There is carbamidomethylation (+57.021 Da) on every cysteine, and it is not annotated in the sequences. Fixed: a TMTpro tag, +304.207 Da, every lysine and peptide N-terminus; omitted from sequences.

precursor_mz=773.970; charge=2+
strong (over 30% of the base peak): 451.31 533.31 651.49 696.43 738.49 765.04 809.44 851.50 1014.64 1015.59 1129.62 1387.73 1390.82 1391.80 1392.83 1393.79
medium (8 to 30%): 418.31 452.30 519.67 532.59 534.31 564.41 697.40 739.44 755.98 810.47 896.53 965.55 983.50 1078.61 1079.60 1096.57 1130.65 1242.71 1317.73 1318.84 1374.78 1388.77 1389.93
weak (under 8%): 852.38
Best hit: LDYLSSLK
Match confidence: 99%
Chemical formula: C59[13C]14H121N11[15N]4O20
Backbone bonds with an ion: 7 of 7
Organism: Homo sapiens
Neutral mass: 1545.925 Da
Peak assignments:
- 418.31: b1
- 451.31: y1
- 452.30: y1 isotope
- 533.31: b2
- 534.31: b2 isotope
- 564.41: y2
- 651.49: y3
- 696.43: b3
- 697.40: b3 isotope
- 738.49: y4
- 739.44: y4 isotope
- 765.04: parent-H2O 2+
- 809.44: b4
- 810.47: b4 isotope
- 851.50: y5
- 852.38: y5 isotope
- 896.53: b5
- 965.55: b6-H2O
- 983.50: b6
- 1014.64: y6
- 1015.59: y6 isotope
- 1078.61: b7-H2O
- 1079.60: b7-H2O isotope
- 1096.57: b7
- 1129.62: y7
- 1130.65: y7 isotope

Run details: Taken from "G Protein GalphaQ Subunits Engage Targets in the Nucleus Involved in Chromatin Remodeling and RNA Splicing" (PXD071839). organism=Homo sapiens. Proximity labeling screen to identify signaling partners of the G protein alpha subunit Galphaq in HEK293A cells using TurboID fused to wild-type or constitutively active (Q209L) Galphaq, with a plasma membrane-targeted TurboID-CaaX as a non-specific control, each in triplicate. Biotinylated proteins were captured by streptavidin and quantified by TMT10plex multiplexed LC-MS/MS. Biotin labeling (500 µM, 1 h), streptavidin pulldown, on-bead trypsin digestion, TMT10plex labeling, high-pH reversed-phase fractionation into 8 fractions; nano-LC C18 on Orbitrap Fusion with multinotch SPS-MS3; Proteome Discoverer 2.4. Sample conditions: strain: HEK293A; material: cells; extract: streptavidin pulldown of biotinylated proteins; multiplexed conditions: Galphaq(Q209L)-TurboID, Galphaq(wild type)-TurboID, TurboID-CaaX control. enzyme=trypsin. The instrument in this experiment was Orbitrap Fusion; ions were fragmented by CID. Low-resolution MS/MS; allow 0.5 m/z on fragment masses.